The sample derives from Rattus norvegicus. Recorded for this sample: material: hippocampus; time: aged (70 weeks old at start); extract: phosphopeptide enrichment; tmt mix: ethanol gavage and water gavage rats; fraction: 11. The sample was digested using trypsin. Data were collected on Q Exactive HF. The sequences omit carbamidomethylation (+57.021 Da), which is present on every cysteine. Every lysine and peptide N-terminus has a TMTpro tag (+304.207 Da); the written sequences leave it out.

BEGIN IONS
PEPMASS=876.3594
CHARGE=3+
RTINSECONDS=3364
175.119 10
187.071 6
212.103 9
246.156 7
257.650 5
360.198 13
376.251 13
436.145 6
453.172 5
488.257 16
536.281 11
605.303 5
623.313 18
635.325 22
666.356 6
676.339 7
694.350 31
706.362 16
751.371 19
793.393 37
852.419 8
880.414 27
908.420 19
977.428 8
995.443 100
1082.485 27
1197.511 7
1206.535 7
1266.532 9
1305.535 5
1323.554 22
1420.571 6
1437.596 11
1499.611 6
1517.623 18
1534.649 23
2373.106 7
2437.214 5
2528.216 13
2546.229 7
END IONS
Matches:
1) ACSAGEDPNGS(+79.97)DSSDSAFQNAR (likely, 70%)
2) ACSAGEDPNGSDSS(+79.97)DSAFQNAR (unlikely, 25%)
Localization is not certain.
Species: Rattus norvegicus
Assignments for the leading candidate:
m/z 995.443: b7
m/z 793.393: y7
m/z 694.350: b4
m/z 1082.485: y10
m/z 880.414: b6
m/z 1534.649: b13-H3PO4
m/z 635.325: y5
m/z 1323.554: y13-H3PO4
m/z 908.420: y8
m/z 751.371: b5
m/z 623.313: b3
m/z 488.257: y4
m/z 706.362: y6
m/z 376.251: b1
m/z 360.198: y3
m/z 1437.596: y14-H3PO4
m/z 536.281: b2
m/z 175.119: y1
m/z 212.103: int. PN
m/z 1266.532: y12-H3PO4
m/z 977.428: b7-H2O
m/z 852.419: a6
m/z 676.339: b4-H2O
m/z 246.156: y2
m/z 1197.511: y11
m/z 1206.535: b9
m/z 666.356: a4
m/z 187.071: int. GE
m/z 605.303: b3-H2O